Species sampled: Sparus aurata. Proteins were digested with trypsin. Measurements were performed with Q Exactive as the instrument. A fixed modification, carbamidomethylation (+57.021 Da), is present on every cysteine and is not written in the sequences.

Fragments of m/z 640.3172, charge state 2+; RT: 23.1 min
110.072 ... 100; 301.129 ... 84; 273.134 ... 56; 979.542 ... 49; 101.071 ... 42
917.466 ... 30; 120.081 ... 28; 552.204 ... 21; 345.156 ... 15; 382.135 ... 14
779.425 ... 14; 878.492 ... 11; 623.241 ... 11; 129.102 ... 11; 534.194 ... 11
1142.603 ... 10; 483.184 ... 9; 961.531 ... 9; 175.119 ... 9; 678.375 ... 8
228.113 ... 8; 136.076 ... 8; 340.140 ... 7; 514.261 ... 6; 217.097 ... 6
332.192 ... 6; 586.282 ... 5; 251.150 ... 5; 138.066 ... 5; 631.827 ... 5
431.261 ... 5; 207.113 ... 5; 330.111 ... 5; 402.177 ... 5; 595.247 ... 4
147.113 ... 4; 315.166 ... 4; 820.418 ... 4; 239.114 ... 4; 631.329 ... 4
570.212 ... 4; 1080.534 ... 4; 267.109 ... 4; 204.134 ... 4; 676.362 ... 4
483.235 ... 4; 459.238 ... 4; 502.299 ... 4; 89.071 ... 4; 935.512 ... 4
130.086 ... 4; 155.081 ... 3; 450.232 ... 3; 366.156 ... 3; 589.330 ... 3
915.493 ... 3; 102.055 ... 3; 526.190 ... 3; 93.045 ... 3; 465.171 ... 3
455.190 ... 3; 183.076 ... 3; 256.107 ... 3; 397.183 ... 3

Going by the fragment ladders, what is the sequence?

The precursor has m/z 640.3172 and charge 2+, which gives a neutral mass of 1278.620 Da.

y fragments, read from the C-terminus, starting with one water and one proton (19.018):
y1 147.113: +128.095 = K
y2 204.134: +57.021 = G
y3 332.192: +128.058 = Q
y4 431.261: +99.069 = V
y5 502.299: +71.038 = A
y6 589.330: +87.031 = S
y7 676.362: +87.032 = S
y9 820.418: +144.056 = a gap that could be G + S
y10 917.466: +97.048 = P
Mass difference, last y ion to MH+: 362.16 = unidentified residues

Result: {362.16}P{144.056}SSAVQGK, incomplete where a mass is shown.

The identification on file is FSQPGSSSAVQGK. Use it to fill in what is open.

Gap 362.16 -> FSQ (362.159)
Gap 144.056 -> GS (144.053)
The whole peptide comes to 1278.620 Da, against 1278.620 measured.

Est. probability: 99%
Fragment annotation: y1 = 147.11; y2 = 204.13; y3 = 332.19; y4 = 431.26; y5 = 502.30; y6 = 589.33; y7 = 676.36; y9 = 820.42; y10 = 917.47; y10^2 = 459.24; y1-18 = 129.10; y1-17 = 130.09; y3-17 = 315.17; y10-18^2 = 450.23; y11-18^2 = 514.26; b2-18 = 217.10; b3-18 = 345.16; a2 = 207.11; Q immonium = 101.07; F immonium = 120.08
Likely interfering peptide: HYTVTTTTVTR, 2+, precursor 640.34. Ions: y1 = 175.12; b2 = 301.13; b3 = 402.18; y6 = 678.38; y7 = 779.43; y8 = 878.49; y9 = 979.54; y10 = 1142.60